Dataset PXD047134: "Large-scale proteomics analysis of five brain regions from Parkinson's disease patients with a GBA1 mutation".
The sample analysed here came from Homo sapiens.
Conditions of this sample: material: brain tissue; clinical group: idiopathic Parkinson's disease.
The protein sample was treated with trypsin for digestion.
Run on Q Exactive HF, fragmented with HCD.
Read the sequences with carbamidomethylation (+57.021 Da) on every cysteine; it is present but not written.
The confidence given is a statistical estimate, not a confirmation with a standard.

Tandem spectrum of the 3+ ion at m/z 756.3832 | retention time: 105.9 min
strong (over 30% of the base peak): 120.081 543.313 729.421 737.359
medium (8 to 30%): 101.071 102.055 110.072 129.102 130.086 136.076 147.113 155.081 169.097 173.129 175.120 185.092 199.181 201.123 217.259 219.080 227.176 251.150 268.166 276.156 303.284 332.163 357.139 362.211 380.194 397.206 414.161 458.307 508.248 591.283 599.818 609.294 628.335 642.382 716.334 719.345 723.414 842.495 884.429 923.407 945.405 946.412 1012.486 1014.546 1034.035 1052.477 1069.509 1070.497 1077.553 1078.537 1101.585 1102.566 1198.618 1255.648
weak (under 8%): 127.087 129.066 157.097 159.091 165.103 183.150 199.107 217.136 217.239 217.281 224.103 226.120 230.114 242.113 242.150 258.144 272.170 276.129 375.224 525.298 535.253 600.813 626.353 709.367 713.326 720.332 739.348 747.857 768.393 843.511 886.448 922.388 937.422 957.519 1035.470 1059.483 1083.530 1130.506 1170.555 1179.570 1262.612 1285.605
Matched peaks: 101.071 -> immonium Q, 102.055 -> immonium E, 110.072 -> immonium H, 120.081 -> immonium F, 127.087 -> GP-CO internal, 129.102 -> y1-H2O, 130.086 -> y1-NH3, 147.113 -> y1, 155.081 -> GP internal, 157.097 -> PS-CO internal, 169.097 -> PA internal, 173.129 -> LS-CO internal, 185.092 -> PS internal, 201.123 -> LS internal, 224.103 -> GPS-H2O internal, 230.114 -> QT internal, 242.113 -> GPS internal, 251.150 -> b2, 258.144 -> y2-H2O, 268.166 -> VPA internal, 276.156 -> y2, 357.139 -> PSGD internal, 375.224 -> y3, 380.194 -> b3, 397.206 -> PAVE internal, 508.248 -> b4, 525.298 -> y5-H2O, 535.253 -> b9(2+), 543.313 -> y5, 591.283 -> b5-H2O, 599.818 -> y12(2+), 609.294 -> b5, 628.335 -> y13(2+), 642.382 -> y6, 709.367 -> a6, 713.326 -> b13(2+), 719.345 -> b6-H2O, 720.332 -> b6-NH3, 729.421 -> y7, 737.359 -> b6, 842.495 -> y8, 884.429 -> b7, 957.519 -> y9, 1012.486 -> b8, 1014.546 -> y10, 1052.477 -> b9-NH3, 1069.509 -> b9, 1101.585 -> y11, 1198.618 -> y12, 1255.648 -> y13
Peptide: LHEQTQFQGPSGDLSVPAVEK (99%)
Calculated mass: 2266.1230 Da | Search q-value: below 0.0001 | Protein: Regulating synaptic membrane exocytosis protein 2 (RIMS2, Q9UQ26) | Protein's organism: Homo sapiens | Observed mass: 2266.128 Da | Order not shown by the fragments: L1-H2, P17-A18